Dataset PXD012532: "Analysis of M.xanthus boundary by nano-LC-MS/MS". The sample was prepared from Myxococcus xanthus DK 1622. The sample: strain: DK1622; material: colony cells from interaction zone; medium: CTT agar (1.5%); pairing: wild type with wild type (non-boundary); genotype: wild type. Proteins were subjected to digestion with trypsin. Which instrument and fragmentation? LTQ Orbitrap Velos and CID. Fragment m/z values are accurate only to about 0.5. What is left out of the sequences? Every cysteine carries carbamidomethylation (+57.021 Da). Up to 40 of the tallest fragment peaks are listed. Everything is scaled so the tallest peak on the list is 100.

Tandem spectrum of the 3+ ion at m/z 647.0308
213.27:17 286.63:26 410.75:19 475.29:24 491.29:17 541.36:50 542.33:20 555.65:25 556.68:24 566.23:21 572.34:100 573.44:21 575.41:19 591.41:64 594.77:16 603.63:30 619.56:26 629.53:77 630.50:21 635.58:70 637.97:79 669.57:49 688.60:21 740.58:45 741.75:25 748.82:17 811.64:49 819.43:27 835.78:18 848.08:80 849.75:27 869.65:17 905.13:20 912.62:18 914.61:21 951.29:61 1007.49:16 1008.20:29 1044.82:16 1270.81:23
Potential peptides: {"IASVSDAAQALTAAKPGAALL": "99%"}
Mods: none
Elemental formula: C85H147N23O28
Precursor mass error: -4.1 ppm
Explained intensity: 32%
Bonds covered: 8 of 20
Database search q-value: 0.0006
Protein match: Protease DO family protein (MXAN_0934, Q1DDS8)
Position in protein: 459-479
Cleavage: one end was not made by the enzyme
Order not shown by the fragments: I1-A10, G17-A19
Assignments:
b19++	848.08
b13-H2O++	591.41
y6	541.36
y9	811.64
y7	669.57
y8	740.58
b14	1270.81
b10	914.61
y6 isotope	542.33
y10	912.62
b16++	748.82